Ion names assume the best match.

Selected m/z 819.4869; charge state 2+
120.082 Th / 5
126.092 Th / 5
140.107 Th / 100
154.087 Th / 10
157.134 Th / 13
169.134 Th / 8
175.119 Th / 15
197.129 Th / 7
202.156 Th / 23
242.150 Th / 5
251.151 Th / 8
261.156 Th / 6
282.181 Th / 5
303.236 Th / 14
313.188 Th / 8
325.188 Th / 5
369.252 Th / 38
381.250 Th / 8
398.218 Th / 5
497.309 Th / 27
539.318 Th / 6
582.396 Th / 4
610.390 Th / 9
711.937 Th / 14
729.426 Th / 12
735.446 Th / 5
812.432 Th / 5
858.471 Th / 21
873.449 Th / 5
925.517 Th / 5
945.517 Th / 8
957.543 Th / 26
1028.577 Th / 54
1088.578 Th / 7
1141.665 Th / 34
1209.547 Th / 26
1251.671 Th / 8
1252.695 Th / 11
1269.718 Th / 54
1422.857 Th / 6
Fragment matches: 1028.58 y9 | 1269.72 y11 | 369.25 b2 | 1141.67 y10 | 497.31 b3 | 957.54 y8 | 858.47 y7 | 175.12 y1 | 157.13 a1 | 729.43 y6 | 1252.70 y11-17 | 610.39 b4 | 313.19 internal K(+56.03)Q | 242.15 internal QI | 582.40 a4
Sequence: K(+56.03)K(+56.03)QIAVEAQEILR
ID confidence: 90%
Close rivals: none
Molecular formula: C73H128N20O22
Theoretical neutral mass: 1636.9512 Da
Intensity explained: 52%
Backbone bonds with an ion: 7 of 12
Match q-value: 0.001
Protein match: Flotillin-2 (FLOT2, Q14254)
Position in protein: 265-277
Measured neutral mass: 1636.959 Da
Order not shown by the fragments: A8-L12

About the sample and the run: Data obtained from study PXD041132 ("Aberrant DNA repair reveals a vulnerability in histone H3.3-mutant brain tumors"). Derived from Homo sapiens. The sample: strain: U2OS; material: cells (histone gel bands from total extract). Digestion: trypsin. These are HCD spectra acquired on Q Exactive HF.